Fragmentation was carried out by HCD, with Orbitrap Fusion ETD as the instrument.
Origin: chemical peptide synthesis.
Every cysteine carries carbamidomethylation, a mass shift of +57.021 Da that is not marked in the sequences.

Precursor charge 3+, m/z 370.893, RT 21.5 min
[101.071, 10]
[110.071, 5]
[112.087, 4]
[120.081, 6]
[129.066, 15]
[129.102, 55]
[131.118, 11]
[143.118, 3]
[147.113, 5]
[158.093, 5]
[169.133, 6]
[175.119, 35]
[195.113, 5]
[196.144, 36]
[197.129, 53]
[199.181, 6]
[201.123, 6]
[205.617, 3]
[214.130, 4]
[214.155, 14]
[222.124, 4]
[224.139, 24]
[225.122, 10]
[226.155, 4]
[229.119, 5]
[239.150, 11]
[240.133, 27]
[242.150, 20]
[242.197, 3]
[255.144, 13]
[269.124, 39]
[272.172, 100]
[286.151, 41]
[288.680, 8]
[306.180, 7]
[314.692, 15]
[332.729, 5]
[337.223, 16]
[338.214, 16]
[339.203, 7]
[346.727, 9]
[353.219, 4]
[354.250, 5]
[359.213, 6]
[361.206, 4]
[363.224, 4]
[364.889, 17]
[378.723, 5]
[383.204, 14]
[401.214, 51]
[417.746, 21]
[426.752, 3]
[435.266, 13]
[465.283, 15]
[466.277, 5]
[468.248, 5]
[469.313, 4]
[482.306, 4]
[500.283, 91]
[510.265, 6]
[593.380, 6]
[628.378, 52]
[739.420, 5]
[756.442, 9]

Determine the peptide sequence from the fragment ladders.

With m/z 370.893 and charge 3+, the precursor has a neutral mass of 1109.657 Da.

y series, read from the C-terminus, beginning at water plus a proton (19.018):
y1 175.119: +156.101 = R
y2 272.172: +97.053 = P
y3 401.214: +129.042 = E
y4 500.283: +99.069 = V
y5 628.378: +128.095 = K
y6 756.442: +128.064 = Q
Last y ion to MH+: 354.22 = a gap of unknown composition

Combined: (354.22 Da)QKVEPR. These steps give only the mass of each gap.

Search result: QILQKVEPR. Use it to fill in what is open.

354.22 Da is QIL, whose residues add up to 354.227.
Whole peptide: calculated 1109.656 Da, measured 1109.657.

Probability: 99%
Matched peaks: 101.071 a1, 112.087 imm. R-NH3, 158.093 y1-NH3, 175.119 y1, 201.123 int. VE-CO, 214.155 a2, 224.139 b2-H2O, 225.122 b2-NH3, 229.119 int. VE, 242.150 b2, 255.144 y2-NH3, 272.172 y2, 306.180 y5-NH3++, 314.692 y5++, 337.223 b3-H2O, 346.727 b6-H2O++, 364.889 precursor-H2O+++, 378.723 y6++, 383.204 y3-H2O, 401.214 y3, 426.752 y7-NH3++, 435.266 y7++, 465.283 b4-H2O, 469.313 int. LQKV, 500.283 y4, 593.380 b5-H2O, 628.378 y5, 756.442 y6